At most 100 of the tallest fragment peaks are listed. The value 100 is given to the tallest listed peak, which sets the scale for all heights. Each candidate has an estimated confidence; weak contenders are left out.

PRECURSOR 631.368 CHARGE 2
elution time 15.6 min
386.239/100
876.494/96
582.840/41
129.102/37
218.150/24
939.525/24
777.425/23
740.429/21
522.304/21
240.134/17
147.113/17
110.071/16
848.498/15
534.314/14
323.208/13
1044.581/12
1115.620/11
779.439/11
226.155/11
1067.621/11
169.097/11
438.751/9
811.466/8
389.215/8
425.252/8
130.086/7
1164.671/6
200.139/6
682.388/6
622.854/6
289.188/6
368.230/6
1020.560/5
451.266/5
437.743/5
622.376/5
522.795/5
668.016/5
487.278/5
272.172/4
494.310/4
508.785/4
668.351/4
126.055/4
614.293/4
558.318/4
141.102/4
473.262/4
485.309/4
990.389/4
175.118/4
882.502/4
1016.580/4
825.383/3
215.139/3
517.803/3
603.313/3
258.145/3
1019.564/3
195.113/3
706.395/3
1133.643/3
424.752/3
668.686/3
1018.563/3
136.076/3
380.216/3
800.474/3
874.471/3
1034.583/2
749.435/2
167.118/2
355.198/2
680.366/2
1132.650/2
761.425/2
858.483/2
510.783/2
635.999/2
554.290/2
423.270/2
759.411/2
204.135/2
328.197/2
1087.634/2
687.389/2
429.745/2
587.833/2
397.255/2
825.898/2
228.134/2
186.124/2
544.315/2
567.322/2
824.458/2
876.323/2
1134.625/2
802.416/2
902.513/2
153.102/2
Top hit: PPKGAAPSAVPAAK
Match confidence: 99%
Also possible: nothing close
PTMs: none
Calculated mass: 1260.7190 Da
Matched intensity: 79%
Bond coverage: 11 of 13
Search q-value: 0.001
Protein match: Uncharacterized protein (Amuc_1656, B2UM31)
Residues: 200-213
Protein's organism: Akkermansia muciniphila
Measured neutral mass: 1260.721 Da
Cleavage: one end was not made by the enzyme
Peak assignments: [(129.102, "y1-H2O+"), (130.086, "y1-NH3+"), (141.102, "AP-CO internal"), (147.113, "y1+"), (167.118, "a2+"), (169.097, "AP internal"), (186.124, "KG internal"), (195.113, "b2+"), (200.139, "y2-H2O+"), (218.150, "y2+"), (226.155, "PK internal"), (240.134, "AAP internal"), (258.145, "SAV internal"), (289.188, "y3+"), (323.208, "b3+"), (328.197, "KGAA internal"), (355.198, "PSAV internal"), (368.230, "y4-H2O+"), (386.239, "y4+"), (389.215, "b9++"), (423.270, "a5+"), (425.252, "PKGAA internal"), (429.745, "b10-H2O++"), (438.751, "b10++"), (451.266, "b5+"), (485.309, "y5+"), (487.278, "b11++"), (494.310, "a6+"), (522.304, "b6+"), (522.795, "b12++"), (534.314, "y12++"), (558.318, "b13++"), (582.840, "y13++"), (622.854, "precursor-NH3++"), (740.429, "y8+"), (759.411, "b9-H2O+"), (777.425, "b9+"), (811.466, "y9+"), (848.498, "a10+"), (858.483, "b10-H2O+"), (876.494, "b10+"), (882.502, "y10+"), (939.525, "y11+"), (1044.581, "b12+"), (1067.621, "y12+"), (1115.620, "b13+"), (1164.671, "y13+")]

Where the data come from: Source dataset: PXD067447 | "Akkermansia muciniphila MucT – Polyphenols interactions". organism=Akkermansia muciniphila ATCC BAA-835. Experimental condition: strain: MucT (ATCC BAA-835); material: cells; medium: basal medium; treatment: vehicle control; time: 21 h. The peptides result from digestion with trypsin. Instrument = Orbitrap Exploris 480; fragmentation = HCD.